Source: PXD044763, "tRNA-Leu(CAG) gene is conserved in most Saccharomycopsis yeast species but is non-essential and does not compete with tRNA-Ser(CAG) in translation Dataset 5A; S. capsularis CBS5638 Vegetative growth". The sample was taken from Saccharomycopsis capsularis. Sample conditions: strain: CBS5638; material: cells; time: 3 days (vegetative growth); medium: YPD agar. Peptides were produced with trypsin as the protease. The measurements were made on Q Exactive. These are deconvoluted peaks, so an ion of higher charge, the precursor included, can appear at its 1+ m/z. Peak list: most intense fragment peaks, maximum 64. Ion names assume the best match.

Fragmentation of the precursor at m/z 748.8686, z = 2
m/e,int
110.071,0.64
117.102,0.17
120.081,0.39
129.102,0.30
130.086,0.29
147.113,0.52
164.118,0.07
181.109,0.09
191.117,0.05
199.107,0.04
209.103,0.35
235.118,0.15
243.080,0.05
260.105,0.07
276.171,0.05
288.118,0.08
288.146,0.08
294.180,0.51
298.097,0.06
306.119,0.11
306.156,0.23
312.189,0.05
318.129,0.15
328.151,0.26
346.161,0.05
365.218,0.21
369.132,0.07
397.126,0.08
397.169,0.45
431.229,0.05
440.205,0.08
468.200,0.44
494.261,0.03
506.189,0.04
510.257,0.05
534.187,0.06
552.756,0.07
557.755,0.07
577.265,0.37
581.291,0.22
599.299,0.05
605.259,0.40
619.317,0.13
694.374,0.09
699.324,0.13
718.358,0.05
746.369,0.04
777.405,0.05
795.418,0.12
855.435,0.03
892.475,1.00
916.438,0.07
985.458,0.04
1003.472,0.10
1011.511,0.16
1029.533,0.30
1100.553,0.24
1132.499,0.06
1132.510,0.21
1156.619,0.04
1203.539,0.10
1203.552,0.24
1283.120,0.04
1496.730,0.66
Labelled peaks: 147.113 y1 +K | 294.180 y2 +F | 365.218 y3 +A | 494.261 y4 +E | 581.291 y5 +S | 694.374 y6 +L | 795.418 y7 +T | 892.475 y8 +P | 1029.533 y9 +H | 619.317 y11^2 +HA | 260.105 b2 +VC(+57.02) | 397.169 b3 +H | 468.200 b4 +A | 605.259 b5 +H | 916.438 b8 +PTL | 1003.472 b9 +S | 1132.510 b10 +E | 1203.552 b11 +A | 129.102 y1-H2O | 130.086 y1-NH3 | 276.171 y2-H2O | 777.405 y7-H2O | 1011.511 y9-H2O | 985.458 b9-H2O | 557.755 b10-H2O^2 | 440.205 a4 | 577.265 a5 | 1496.730 precursor | 181.109 int HA-CO | 199.107 int PT | 209.103 int HA | 235.118 int HP | 288.118 int SEA | 298.097 int C(+57.02)H | 306.156 int AHP | 312.189 int PTL | 346.161 int HAH | 369.132 int C(+57.02)HA | 506.189 int C(+57.02)HAH | 599.299 int PTLSEA | 110.071 imm. H | 120.081 imm. F
Shortlist: {"VC(+57.02)HAHPTLSEAFK": 0.99}
Mods: carbamidomethylation on C2; Calculated monoisotopic mass: 1495.7242 Da; Error: -1.0 ppm; Backbone bonds with an ion: 11 of 12; Order taken from the database: V1-C2